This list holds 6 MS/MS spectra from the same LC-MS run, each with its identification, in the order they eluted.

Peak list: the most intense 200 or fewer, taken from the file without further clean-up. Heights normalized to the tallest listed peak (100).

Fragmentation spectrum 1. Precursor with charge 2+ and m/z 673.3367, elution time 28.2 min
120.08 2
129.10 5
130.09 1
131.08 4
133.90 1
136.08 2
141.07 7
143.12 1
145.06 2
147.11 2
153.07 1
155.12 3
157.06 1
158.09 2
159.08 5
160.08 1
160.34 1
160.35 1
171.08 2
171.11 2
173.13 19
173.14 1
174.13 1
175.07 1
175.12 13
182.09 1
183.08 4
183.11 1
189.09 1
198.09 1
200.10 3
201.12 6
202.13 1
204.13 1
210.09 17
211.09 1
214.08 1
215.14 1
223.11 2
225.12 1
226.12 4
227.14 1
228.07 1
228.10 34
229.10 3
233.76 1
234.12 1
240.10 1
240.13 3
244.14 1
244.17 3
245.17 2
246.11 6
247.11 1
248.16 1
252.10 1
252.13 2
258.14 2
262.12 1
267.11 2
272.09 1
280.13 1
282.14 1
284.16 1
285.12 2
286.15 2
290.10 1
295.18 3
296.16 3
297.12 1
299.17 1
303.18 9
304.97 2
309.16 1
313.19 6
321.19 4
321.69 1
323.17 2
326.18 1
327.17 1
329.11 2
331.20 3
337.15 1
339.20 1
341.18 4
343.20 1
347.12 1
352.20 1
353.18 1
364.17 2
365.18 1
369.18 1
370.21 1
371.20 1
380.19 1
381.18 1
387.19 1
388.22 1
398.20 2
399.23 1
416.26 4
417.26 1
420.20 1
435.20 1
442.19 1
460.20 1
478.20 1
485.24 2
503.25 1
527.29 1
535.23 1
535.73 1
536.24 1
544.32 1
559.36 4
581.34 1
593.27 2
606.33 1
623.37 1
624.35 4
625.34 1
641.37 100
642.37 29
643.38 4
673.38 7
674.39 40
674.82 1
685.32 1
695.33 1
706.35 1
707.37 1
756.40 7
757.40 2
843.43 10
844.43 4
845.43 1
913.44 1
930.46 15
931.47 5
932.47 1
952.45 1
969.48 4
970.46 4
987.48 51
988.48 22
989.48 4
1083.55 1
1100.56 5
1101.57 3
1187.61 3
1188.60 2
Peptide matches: {"GTSLGSSDPQLQR": "99%"}
Formula: C54H92N18O22
Matched intensity: 70%
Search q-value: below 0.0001
Observed mass: 1344.659 Da
Stretches of unproven order: G1-T2
Labelled peaks: y1 175.12; y2 303.18; y3 416.26; y4 544.32; y5 641.37; y6 756.40; y7 843.43; y8 930.46; y9 987.48; y10 1100.56; b2 159.08; b3 246.11; b6 503.25; y1-NH3 158.09; y2-NH3 286.15; y3-NH3 399.23; y4-NH3 527.29; y5-NH3 624.35; y8-NH3 913.44; y9-H2O 969.48; y9-NH3 970.46; y10-NH3 1083.55; b2-H2O 141.07; b3-H2O 228.10; b4-H2O 341.18; b5-H2O 398.20; b6-H2O 485.24; a2 131.08; internal-LG-CO 143.12; internal-GS 145.06; internal-SS-H2O 157.06; internal-TS-H2O 171.08; internal-LG 171.11; internal-SL-CO 173.13; internal-SS 175.07; internal-SL-H2O 183.11; internal-TS 189.09; internal-SL 201.12; internal-PQ 226.12; internal-SLG-H2O 240.13; internal-SLG 258.14; internal-SSD-H2O 272.09; internal-SSD 290.10; internal-PQL 339.20; internal-GSSD 347.12; internal-QLQ 370.21; b2 isotope 160.08; internal-SL-CO isotope 174.13; internal-SL isotope 202.13; b3-H2O isotope 229.10; b3 isotope 247.11; y3 isotope 417.26; y5 isotope 642.37; y5 2nd isotope 643.38; y6 isotope 757.40; y7 isotope 844.43; y8 isotope 931.47; y9 isotope 988.48; y9 2nd isotope 989.48

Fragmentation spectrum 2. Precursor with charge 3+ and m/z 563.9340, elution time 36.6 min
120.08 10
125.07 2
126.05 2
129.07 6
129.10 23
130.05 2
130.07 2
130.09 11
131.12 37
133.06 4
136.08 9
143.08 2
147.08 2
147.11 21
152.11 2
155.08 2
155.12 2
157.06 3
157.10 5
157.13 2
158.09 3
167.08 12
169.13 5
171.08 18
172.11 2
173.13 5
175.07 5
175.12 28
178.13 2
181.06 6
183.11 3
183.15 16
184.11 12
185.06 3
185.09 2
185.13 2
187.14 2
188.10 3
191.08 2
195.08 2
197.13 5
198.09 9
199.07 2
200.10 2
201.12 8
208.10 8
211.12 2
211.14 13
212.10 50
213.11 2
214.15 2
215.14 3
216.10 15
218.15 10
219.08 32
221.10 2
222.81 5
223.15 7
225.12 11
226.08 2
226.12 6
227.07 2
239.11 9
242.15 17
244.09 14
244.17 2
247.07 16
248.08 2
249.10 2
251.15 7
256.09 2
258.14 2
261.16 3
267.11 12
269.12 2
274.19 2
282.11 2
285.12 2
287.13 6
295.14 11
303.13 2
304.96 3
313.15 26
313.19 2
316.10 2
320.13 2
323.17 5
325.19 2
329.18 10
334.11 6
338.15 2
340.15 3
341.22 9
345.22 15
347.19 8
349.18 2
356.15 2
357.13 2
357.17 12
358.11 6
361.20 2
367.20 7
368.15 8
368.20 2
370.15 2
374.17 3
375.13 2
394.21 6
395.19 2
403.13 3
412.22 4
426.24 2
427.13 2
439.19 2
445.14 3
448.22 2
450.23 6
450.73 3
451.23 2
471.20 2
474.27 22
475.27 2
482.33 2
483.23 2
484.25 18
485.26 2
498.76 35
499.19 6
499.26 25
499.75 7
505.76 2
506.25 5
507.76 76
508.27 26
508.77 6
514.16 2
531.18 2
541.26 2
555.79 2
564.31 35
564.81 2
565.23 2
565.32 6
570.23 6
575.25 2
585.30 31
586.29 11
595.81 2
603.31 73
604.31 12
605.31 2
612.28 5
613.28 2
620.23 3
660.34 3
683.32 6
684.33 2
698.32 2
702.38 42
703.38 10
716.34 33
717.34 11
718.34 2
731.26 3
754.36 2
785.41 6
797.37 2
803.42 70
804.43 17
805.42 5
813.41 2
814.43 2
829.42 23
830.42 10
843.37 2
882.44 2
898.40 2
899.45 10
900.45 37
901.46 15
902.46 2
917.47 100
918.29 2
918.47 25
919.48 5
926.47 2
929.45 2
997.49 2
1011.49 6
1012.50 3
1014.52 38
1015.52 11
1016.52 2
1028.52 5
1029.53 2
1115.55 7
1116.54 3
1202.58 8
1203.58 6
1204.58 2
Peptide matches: {"LQDMSSQALMTHEAK": "99%"}
Formula: C69H116N20O25S2
Matched intensity: 24%
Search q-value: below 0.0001
Observed mass: 1688.780 Da
Stretches of unproven order: L1-Q2
Labelled peaks: y1 147.11; y2 218.15; y3 347.19; y4 484.25; y5 585.30; y6 716.34; y7 829.42; y8 900.45; y9 1028.52; y10 1115.55; y11 1202.58; b2 242.15; b3 357.17; b5 575.25; y1-H2O 129.10; y1-NH3 130.09; y2-NH3 201.12; y6-H2O 698.32; y8-H2O 882.44; y9-NH3 1011.49; y9-H2O(2+) 505.76; y9-NH3(2+) 506.25; b2-NH3 225.12; b3-NH3 340.15; b8-H2O 843.37; a2 214.15; a3 329.18; internal-SQA-H2O 269.12; internal-SSQ-H2O 285.12; internal-SQA 287.13; internal-SSQ 303.13; internal-DMS-H2O 316.10; internal-HEA-H2O 320.13; internal-DMS 334.11; internal-HEA 338.15; internal-THE 368.15; internal-MTH 370.15; internal-SSQA 374.17; internal-QDM 375.13; y4 isotope 485.26; y5 isotope 586.29; y6 isotope 717.34; y6 2nd isotope 718.34; y7 isotope 830.42; y8 isotope 901.46; y9-NH3 isotope 1012.50; y9 isotope 1029.53; y11 isotope 1203.58; y11 2nd isotope 1204.58

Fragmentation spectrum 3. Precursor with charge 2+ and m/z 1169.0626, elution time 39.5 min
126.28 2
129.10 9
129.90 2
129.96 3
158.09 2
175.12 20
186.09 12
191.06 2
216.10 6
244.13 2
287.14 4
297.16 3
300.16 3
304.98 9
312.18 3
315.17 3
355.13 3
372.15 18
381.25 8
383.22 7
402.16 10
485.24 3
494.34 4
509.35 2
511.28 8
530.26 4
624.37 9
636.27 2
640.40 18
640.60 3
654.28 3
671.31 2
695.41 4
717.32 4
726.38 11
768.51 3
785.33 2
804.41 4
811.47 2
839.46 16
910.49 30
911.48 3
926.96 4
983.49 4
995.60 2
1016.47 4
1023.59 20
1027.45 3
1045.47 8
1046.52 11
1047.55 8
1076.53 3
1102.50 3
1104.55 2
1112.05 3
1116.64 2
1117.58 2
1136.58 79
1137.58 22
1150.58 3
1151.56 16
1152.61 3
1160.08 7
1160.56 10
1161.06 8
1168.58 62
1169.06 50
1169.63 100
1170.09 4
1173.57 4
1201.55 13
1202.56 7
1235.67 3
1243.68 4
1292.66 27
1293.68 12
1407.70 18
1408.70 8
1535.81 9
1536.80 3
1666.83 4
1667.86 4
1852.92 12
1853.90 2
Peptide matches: {"NAGEIGEMKDGVPEGTQLQAHR": "99%"}
Formula: C96H157N31O35S
Matched intensity: 46%
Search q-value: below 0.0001
Observed mass: 2336.111 Da
Stretches of unproven order: G3-E4, G6-E7, P13-E14, G15-Q17
Labelled peaks: y1 175.12; y2 312.18; y3 383.22; y4 511.28; y5 624.37; y8 910.49; y10 1136.58; y11 1235.67; y12 1292.66; y13 1407.70; y14 1535.81; y15 1666.83; y17 1852.92; y17(2+) 926.96; y18(2+) 983.49; y20(2+) 1076.53; y21(2+) 1112.05; b2 186.09; b4 372.15; b5 485.24; b7 671.31; b10 1045.47; b11 1102.50; b12 1201.55; b4-NH3 355.13; b7-NH3 654.28; b8-NH3 785.33; b10-H2O 1027.45; a2 158.09; a12 1173.57; precursor-H2O(2+) 1160.08; precursor-NH3(2+) 1160.56; internal-KD 244.13; internal-GTQ 287.14; internal-GEI 300.16; y10 isotope 1137.58; precursor-NH3(2+) isotope 1161.06; y13 isotope 1408.70; y14 isotope 1536.80; y17 isotope 1853.90

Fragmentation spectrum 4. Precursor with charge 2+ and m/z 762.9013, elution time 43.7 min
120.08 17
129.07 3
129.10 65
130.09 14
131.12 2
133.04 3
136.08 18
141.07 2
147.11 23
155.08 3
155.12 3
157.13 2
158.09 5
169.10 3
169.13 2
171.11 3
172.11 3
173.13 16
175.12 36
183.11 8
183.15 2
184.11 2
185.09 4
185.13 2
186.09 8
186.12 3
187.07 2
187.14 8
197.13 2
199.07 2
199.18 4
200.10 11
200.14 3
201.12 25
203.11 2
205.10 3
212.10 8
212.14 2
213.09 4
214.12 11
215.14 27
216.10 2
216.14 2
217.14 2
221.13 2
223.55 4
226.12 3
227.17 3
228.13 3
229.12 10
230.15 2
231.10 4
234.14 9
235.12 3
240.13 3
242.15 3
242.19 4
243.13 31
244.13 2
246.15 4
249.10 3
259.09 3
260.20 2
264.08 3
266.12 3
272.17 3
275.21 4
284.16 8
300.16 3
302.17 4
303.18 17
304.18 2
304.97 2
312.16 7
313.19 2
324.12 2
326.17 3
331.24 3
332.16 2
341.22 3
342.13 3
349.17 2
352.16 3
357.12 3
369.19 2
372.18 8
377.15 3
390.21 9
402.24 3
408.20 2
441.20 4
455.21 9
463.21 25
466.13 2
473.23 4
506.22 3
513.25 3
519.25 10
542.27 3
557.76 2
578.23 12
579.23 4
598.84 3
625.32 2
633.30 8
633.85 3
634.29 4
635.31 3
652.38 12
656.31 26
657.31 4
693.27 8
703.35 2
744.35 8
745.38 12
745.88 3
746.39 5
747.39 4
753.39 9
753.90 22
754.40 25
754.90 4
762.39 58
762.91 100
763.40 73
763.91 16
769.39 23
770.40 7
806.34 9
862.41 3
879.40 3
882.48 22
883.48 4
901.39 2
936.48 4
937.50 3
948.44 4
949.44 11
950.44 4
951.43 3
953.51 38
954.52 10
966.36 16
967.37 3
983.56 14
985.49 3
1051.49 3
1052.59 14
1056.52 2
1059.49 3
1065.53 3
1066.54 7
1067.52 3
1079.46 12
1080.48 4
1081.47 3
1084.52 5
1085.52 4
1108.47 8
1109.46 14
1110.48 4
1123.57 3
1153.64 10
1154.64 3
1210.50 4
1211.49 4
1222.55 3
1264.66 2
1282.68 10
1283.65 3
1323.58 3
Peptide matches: {"LEETVALLHESQR": "99%"}
Formula: C65H109N19O23
Matched intensity: 28%
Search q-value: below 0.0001
Observed mass: 1523.788 Da
Stretches of unproven order: L1-E2
Labelled peaks: y1 175.12; y2 303.18; y3 390.21; y4 519.25; y5 656.31; y6 769.39; y7 882.48; y8 953.51; y9 1052.59; y10 1153.64; y11 1282.68; b2 243.13; b3 372.18; b4 473.23; y1-NH3 158.09; y11-H2O 1264.66; b4-H2O 455.21; b6-H2O 625.32; a2 215.14; precursor-H2O(2+) 753.90; y2 isotope 304.18; y5 isotope 657.31; precursor-H2O(2+) isotope 754.40; precursor-H2O(2+) 2nd isotope 754.90; y6 isotope 770.40; y7 isotope 883.48; y8 isotope 954.52; y10 isotope 1154.64

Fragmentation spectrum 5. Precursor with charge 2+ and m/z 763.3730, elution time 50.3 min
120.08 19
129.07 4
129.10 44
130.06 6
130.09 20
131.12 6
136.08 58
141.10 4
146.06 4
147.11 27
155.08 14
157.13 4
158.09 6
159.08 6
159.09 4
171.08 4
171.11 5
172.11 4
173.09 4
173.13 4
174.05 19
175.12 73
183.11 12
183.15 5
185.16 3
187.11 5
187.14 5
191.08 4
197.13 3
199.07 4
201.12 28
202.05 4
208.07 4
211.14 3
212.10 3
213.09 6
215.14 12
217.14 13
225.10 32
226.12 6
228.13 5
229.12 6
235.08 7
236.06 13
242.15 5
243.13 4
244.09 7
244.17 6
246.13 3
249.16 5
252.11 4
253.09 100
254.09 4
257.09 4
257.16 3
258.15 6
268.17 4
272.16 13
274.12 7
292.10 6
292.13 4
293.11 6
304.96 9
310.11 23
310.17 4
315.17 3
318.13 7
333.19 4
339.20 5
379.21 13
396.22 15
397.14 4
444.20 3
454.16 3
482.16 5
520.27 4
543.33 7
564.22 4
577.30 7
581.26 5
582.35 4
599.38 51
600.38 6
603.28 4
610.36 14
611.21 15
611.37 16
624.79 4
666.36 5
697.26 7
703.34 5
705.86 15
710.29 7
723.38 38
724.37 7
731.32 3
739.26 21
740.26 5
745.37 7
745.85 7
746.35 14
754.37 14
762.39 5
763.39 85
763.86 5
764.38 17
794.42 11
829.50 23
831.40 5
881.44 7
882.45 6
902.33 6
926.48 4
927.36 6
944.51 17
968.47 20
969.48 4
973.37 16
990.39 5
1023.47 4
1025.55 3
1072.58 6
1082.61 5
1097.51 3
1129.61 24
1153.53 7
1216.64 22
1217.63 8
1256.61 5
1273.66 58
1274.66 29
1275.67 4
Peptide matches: {"DHGSGQDMVPILTR": "99%"}
Formula: C63H104N20O22S
Matched intensity: 37%
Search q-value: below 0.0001
Observed mass: 1524.731 Da
Stretches of unproven order: M8-V9, P10-T13
Labelled peaks: y1 175.12; y5 599.38; y7 829.50; y8 944.51; y9 1072.58; y10 1129.61; y11 1216.64; y12 1273.66; y13(2+) 705.86; b2 253.09; b3 310.11; b4 397.14; b5 454.16; b7 697.26; b9 927.36; y1-NH3 158.09; y5-NH3 582.35; y12-NH3 1256.61; b2-H2O 235.08; b3-H2O 292.10; b6-H2O 564.22; a2 225.10; precursor-H2O(2+) 754.37; b2 isotope 254.09; y5 isotope 600.38; y11 isotope 1217.63; y12 isotope 1274.66; y12 2nd isotope 1275.67

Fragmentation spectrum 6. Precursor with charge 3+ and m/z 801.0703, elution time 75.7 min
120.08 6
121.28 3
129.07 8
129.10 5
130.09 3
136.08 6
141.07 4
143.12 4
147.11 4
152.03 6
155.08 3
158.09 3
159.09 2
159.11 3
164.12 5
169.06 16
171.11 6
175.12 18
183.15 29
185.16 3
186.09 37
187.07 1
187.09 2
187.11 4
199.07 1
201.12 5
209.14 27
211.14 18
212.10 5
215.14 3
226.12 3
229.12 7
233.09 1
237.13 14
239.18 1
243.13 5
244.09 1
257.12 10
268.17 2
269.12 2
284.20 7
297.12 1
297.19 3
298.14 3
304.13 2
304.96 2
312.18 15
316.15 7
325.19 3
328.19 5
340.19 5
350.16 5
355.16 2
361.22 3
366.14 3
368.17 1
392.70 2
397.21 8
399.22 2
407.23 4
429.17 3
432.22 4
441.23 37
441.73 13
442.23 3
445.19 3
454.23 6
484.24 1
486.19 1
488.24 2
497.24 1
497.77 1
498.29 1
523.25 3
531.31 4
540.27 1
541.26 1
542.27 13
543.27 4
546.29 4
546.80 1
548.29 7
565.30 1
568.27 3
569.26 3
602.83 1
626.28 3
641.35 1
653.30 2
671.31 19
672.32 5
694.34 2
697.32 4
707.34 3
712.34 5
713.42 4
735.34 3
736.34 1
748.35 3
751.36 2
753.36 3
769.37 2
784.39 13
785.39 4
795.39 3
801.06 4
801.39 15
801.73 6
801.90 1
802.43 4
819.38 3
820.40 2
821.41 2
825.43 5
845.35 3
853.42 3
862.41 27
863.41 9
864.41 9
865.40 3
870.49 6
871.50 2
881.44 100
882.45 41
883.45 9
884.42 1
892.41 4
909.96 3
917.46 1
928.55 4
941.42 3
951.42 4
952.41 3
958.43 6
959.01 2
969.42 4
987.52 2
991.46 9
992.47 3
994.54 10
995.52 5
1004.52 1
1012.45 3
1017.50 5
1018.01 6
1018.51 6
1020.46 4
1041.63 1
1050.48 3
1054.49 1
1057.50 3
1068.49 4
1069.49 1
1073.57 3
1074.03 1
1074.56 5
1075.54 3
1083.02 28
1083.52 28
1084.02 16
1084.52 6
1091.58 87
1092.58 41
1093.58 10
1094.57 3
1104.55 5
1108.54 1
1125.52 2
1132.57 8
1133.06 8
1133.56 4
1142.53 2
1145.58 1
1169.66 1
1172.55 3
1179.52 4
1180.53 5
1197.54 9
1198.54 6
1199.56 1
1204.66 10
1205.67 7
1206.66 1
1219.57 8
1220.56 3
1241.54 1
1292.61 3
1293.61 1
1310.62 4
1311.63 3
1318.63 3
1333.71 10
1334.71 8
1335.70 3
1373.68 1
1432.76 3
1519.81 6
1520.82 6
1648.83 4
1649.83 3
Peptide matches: {"GQAGDGPGLESVELPLPLETEHR": "99%"}
Formula: C103H165N29O37
Matched intensity: 56%
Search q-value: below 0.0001
Observed mass: 2400.189 Da
Stretches of unproven order: G1-Q2, G4-D5, P7-L9, T20-E21
Labelled peaks: y1 175.12; y2 312.18; y4 542.27; y5 671.31; y6 784.39; y6(2+) 392.70; y7 881.44; y8 994.54; y8(2+) 497.77; y9 1091.58; y9(2+) 546.29; y10 1204.66; y10(2+) 602.83; y11 1333.71; y13 1519.81; b2 186.09; b3 257.12; b5 429.17; b6 486.19; b9 753.36; b11 969.42; b12 1068.49; b13 1197.54; b14 1310.62; y5-H2O 653.30; y7-NH3 864.41; y7-H2O(2+) 432.22; y9-H2O 1073.57; y9-NH3 1074.56; b2-NH3 169.06; b4-NH3 297.12; b9-H2O 735.34; b11-H2O 951.42; b12-H2O 1050.48; b13-H2O 1179.52; b14-H2O 1292.61; a2 158.09; a11 941.42; precursor-NH3(3+) 795.39; internal-AG 129.07; internal-GL-CO 143.12; internal-GP 155.08; internal-SV-CO 159.11; internal-GL 171.11; internal-LP-CO 183.15; internal-SV 187.11; internal-VE-CO 201.12; internal-LP 211.14; internal-GPG 212.10; internal-LE-CO 215.14; internal-VE 229.12; internal-LE 243.13; internal-AGD 244.09; internal-PGL 268.17; internal-ESV-H2O 298.14; internal-ESV 316.15; internal-GPGL 325.19; internal-ELP 340.19; internal-PGLE 397.21; internal-ESVE 445.19; internal-PGLES 484.24; b2 isotope 187.09; y4 isotope 543.27; y9(2+) isotope 546.80; y5 isotope 672.32; b9-H2O isotope 736.34; y6 isotope 785.39; y7 isotope 882.45; y7 2nd isotope 883.45; b12 isotope 1069.49; y9 isotope 1092.58; y9 2nd isotope 1093.58; b13-H2O isotope 1180.53; b13 isotope 1198.54; b13 2nd isotope 1199.56; y10 isotope 1205.67; b14-H2O isotope 1293.61; y11 isotope 1334.71; y11 2nd isotope 1335.70

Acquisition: The sample analysed here came from Mus musculus. Lysis in urea/thiourea/SDS buffer, DTT reduction, IAM alkylation, trypsin digestion; high-pH reversed-phase fractionation into five fractions; Ultimate 3000 nanoLC with Q Exactive HF data-dependent MS/MS. Sample conditions: material: male germ cells; time: round spermatids; fraction: fraction 1. Enzyme: trypsin. Note that the data were acquired on Q Exactive HF with HCD fragmentation.